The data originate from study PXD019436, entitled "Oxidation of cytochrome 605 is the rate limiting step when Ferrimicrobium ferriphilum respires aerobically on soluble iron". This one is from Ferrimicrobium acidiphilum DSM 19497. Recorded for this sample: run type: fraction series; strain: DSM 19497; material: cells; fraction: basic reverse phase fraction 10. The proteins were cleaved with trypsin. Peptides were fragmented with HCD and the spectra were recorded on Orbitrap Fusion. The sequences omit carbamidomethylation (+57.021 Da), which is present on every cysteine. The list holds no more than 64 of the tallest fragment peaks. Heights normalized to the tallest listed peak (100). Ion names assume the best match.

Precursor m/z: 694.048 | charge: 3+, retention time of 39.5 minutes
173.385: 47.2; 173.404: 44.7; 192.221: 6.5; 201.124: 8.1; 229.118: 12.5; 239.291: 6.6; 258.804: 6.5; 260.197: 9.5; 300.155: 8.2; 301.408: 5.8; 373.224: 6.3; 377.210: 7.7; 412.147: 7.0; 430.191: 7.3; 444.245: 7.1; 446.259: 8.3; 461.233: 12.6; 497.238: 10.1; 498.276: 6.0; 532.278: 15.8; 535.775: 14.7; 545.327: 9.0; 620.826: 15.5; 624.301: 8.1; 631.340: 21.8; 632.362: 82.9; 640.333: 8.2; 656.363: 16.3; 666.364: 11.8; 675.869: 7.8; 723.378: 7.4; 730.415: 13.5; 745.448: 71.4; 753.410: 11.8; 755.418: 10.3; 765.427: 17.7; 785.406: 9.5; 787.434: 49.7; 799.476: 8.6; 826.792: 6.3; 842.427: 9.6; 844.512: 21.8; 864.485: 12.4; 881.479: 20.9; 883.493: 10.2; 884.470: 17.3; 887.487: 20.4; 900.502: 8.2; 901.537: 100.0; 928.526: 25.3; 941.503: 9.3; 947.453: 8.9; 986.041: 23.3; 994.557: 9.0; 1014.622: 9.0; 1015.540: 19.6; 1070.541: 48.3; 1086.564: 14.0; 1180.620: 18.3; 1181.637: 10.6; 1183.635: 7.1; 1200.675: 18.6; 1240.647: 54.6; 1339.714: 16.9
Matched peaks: 461.233 y(4)+, 532.278 y(5)+, 631.340 y(6)+, 730.415 y(7)+, 787.434 y(8)+, 900.502 y(9)+, 1015.540 y(10)+, 1086.564 y(11)+, 430.191 b(4)+, 640.333 b(6)+, 753.410 b(7)+, 377.210 b(7)++, 881.479 b(8)+, 994.557 b(9)+, 1180.620 b(11)+, 675.869 b(13)++, 883.493 y(9)-NH3+, 1181.637 y(12)-H2O+, 300.155 int(IAD)
Assignment: DKDAPILQIADLGVVADAQK 99%
Molecular formula: C91H154N24O31
Explained intensity: 24%
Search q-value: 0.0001
Protein's organism: Ferrimicrobium acidiphilum
Precursor neutral mass: 2079.122 Da